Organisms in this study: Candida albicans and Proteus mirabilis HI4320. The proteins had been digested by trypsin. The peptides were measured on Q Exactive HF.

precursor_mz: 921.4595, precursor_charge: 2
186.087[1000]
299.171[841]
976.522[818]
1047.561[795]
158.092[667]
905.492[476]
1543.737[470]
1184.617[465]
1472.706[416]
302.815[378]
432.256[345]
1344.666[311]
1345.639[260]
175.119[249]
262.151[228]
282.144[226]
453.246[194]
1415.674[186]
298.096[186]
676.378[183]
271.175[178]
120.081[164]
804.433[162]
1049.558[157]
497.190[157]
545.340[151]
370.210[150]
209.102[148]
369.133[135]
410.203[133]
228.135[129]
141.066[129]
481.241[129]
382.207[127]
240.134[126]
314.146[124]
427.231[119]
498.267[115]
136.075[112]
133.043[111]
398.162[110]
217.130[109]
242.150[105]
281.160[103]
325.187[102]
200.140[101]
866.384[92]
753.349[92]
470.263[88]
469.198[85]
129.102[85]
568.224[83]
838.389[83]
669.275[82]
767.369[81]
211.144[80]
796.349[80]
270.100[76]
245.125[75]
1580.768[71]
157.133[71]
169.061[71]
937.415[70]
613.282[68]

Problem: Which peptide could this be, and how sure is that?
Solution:
#1 NALAGAC[+57.0215]HAATQMLGISR, probability 99%

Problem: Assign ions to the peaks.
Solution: 175.119 is y1; 262.151 is y2; 432.256 is y4; 545.340 is y5; 676.378 is y6; 804.433 is y7; 905.492 is y8; 976.522 is y9; 1047.561 is y10; 1184.617 is y11; 1344.666 is y12; 1415.674 is y13; 1472.706 is y14; 1543.737 is y15; 186.087 is b2; 299.171 is b3; 370.210 is b4; 427.231 is b5; 498.267 is b6; 866.384 is b9; 1580.768 is b16; 245.125 is y2-NH3; 169.061 is b2-NH3; 281.160 is b3-H2O; 282.144 is b3-NH3; 410.203 is b5-NH3; 481.241 is b6-NH3; 158.092 is a2; 271.175 is a3; 209.102 is HA internal; 242.150 is LAG internal; 270.100 is C[+57.0215]H-CO internal; 298.096 is C[+57.0215]H internal; 369.133 is AC[+57.0215]H internal; 133.043 is immonium C(cam)

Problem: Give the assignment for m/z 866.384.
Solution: What appears at m/z 866.384 is b9, namely the first 9 residues (NALAGACHA), charge 1+.